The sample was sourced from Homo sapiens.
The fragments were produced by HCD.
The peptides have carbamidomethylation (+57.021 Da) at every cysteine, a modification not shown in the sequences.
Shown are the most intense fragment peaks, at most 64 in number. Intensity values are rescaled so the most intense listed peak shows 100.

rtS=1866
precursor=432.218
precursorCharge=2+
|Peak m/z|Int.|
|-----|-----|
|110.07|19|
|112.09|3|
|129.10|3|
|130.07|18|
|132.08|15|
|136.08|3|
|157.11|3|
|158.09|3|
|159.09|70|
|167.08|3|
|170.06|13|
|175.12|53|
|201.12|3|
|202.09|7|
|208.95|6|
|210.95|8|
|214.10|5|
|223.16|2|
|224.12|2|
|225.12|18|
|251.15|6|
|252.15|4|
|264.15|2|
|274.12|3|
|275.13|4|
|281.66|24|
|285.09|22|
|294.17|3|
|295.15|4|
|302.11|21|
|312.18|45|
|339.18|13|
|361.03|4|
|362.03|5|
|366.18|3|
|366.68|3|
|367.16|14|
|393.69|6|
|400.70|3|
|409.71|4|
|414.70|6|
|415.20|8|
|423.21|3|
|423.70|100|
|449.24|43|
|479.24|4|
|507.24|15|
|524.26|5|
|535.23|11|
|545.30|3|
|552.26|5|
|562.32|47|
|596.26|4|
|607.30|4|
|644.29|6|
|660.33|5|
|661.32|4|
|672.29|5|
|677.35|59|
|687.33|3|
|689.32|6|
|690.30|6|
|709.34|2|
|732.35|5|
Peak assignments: 110.07 is imm H; 112.09 is imm R-17; 157.11 is y1-18; 158.09 is y1-17; 159.09 is imm W; 175.12 is y1; 223.16 is int. LH-28; 251.15 is int. LH; 274.12 is a2; 275.13 is int. HH; 281.66 is y4^2; 294.17 is y2-18; 295.15 is y2-17; 302.11 is b2; 312.18 is y2; 339.18 is y5^2; 366.18 is int. DLH; 415.20 is b3; 423.21 is p-18^2; 423.70 is p-17^2; 449.24 is y3; 524.26 is a4; 545.30 is y4-17; 552.26 is b4; 562.32 is y4; 660.33 is y5-17; 661.32 is a5; 677.35 is y5; 689.32 is b5
Peptide matches:
1. WDLHHR [0.98]
PTMs: none | Elemental formula: C39H54N14O9 | Monoisotopic mass: 862.4198 Da | Share of listed intensity explained: 70% | Source protein: Dual specificity calcium/calmodulin-dependent 3',5'-cyclic nucleotide phosphodiesterase 1C (PDE1C, Q14123) | Species: Homo sapiens | Observed mass: 862.421 Da